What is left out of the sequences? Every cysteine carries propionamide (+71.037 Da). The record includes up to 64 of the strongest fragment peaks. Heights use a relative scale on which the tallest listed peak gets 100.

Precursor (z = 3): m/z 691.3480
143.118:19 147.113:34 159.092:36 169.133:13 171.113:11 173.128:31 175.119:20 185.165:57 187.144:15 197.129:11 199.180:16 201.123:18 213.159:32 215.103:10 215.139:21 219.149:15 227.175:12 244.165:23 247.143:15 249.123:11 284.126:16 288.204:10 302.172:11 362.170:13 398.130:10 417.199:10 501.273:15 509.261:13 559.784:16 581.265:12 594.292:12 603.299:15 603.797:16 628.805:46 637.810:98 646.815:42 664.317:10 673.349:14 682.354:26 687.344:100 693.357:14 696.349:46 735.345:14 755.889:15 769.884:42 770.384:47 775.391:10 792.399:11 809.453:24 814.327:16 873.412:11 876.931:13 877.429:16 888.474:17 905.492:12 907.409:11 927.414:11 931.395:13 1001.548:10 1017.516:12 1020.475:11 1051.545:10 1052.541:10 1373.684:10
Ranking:
  LVSNHSLHETSSVFVDSLT (confident)
Mods: none
Molecular formula: C90H142N24O32
Error: -0.0 ppm
Matched intensity: 56%
Neutral mass: 2071.022 Da
Specificity: one end was not made by the enzyme
Order taken from the database: L1-V2, S3-H8, V15-D16, S17-T19
Peak assignments:
- b2, 213.159
- b8, 888.474
- b9, 1017.516
- b9^2, 509.261
- b10^2, 559.784
- b11^2, 603.299
- b12^2, 646.815
- b13^2, 696.349
- b14^2, 769.884
- b16^2, 876.931
- y2-H2O, 215.139
- y3-H2O, 302.172
- y4-H2O, 417.199
- b11-H2O^2, 594.292
- b12-H2O^2, 637.810
- b13-H2O, 1373.684
- b13-H2O^2, 687.344
- a2, 185.165
- SL-CO internal, 173.128
- SL internal, 201.123
- VD internal, 215.103
- VF-CO internal, 219.149
- VF internal, 247.143
- FVD internal, 362.170
- b11^2 iso1, 603.797
- b14^2 iso1, 770.384
- b16^2 iso1, 877.429

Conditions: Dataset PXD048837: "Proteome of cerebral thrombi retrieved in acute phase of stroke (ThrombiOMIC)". Organism of origin: Homo sapiens. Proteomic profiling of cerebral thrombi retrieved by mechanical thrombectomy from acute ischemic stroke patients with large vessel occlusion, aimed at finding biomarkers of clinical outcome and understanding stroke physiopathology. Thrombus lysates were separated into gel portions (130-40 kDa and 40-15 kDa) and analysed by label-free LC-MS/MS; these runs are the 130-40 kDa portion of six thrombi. Experimental condition: material: cerebral thrombus; clinical group: acute ischemic stroke with large vessel occlusion; treatment: mechanical thrombectomy; extract: gel portion 130-40 kDa, in-gel tryptic digest. Digestion protease: trypsin. Measured on Q Exactive (HCD).